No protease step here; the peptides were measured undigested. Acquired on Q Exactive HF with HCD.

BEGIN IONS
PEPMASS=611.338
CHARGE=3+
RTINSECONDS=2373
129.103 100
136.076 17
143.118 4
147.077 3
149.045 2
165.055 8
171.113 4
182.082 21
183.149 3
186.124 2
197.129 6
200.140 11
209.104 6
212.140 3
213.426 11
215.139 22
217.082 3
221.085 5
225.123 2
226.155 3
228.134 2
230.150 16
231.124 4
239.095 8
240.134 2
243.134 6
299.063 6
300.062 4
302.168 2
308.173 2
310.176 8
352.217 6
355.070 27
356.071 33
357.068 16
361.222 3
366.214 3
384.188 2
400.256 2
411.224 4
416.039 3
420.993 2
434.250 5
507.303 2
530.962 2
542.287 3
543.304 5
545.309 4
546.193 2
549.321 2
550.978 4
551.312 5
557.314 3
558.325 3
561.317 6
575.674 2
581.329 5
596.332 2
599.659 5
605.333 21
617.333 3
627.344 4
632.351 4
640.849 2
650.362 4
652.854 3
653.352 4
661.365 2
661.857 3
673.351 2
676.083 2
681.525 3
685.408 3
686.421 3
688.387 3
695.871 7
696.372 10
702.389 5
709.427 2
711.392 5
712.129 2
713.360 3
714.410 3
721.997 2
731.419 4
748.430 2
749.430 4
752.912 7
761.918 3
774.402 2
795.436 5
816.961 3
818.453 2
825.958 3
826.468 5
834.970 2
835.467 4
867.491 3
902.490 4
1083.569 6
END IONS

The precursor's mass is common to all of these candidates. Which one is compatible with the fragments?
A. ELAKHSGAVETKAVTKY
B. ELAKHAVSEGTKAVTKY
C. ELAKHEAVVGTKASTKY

Answer B: ELAKHAVSEGTKAVTKY.

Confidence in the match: 0.99
Fragment assignments: immonium Y (136.076) | y2-NH3++ (147.077) | y1+ (182.082) | a2+ (215.139) | b2-H2O+ (225.123) | b2+ (243.134) | internal-HAV (308.173) | y2+ (310.176) | b7-H2O++ (366.214) | internal-TKAV (400.256) | y3+ (411.224) | y8++ (434.250) | y10++ (542.287) | b5-H2O+ (561.317) | y5+ (581.329) | precursor-H2O+++ (605.333) | b12-H2O++ (617.333) | y12++ (627.344) | b6-H2O+ (632.351) | b6+ (650.362) | b13-H2O++ (652.854) | b13-H2O++ isotope (653.352) | b13++ (661.857) | y13++ (695.871) | y13++ isotope (696.372) | b14-H2O++ (702.389) | y6+ (709.427) | b14++ (711.392) | b7-H2O+ (731.419) | b7+ (749.430) | b15-H2O++ (752.912) | b15++ (761.918) | y15++ (795.436) | b16-H2O++ (816.961) | b8-H2O+ (818.453) | b16++ (825.958) | y8+ (867.491) | y10+ (1083.569)